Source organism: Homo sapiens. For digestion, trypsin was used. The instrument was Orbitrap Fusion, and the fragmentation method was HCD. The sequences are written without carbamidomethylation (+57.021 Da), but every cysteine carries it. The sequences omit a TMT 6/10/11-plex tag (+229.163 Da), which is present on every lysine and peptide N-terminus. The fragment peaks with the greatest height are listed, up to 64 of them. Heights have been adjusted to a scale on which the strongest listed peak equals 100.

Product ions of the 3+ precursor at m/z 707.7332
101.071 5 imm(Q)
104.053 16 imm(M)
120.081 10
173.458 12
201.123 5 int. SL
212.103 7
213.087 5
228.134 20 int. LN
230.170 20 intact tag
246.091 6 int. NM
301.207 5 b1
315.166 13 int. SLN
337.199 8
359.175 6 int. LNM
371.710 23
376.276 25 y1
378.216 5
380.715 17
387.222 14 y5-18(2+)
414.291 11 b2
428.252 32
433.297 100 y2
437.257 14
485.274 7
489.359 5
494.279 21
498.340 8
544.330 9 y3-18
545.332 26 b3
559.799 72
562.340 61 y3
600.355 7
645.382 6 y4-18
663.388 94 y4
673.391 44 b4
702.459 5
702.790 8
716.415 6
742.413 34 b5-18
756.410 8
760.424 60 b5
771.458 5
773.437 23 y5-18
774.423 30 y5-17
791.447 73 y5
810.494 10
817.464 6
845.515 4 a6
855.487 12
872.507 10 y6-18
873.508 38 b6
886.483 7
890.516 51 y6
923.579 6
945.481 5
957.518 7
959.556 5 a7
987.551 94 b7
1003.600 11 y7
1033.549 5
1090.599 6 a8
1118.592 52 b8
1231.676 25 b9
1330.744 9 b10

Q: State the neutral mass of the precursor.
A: (m/z − 1.00728) × 3 = 2120.178 Da.

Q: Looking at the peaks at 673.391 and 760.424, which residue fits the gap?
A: Observed difference: 87.033. Matching residue: serine (S). Residue mass: 87.032.

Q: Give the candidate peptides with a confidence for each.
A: ALMQSLNMLVQTEGK (prob. 0.99)

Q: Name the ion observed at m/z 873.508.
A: The m/z 873.508 peak is b6, meaning the first 6 residues (ALMQSL), charge 1+.

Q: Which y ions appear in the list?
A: y1, y2, y3, y4, y5, y6 and y7.

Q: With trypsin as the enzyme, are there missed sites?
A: Count: 0.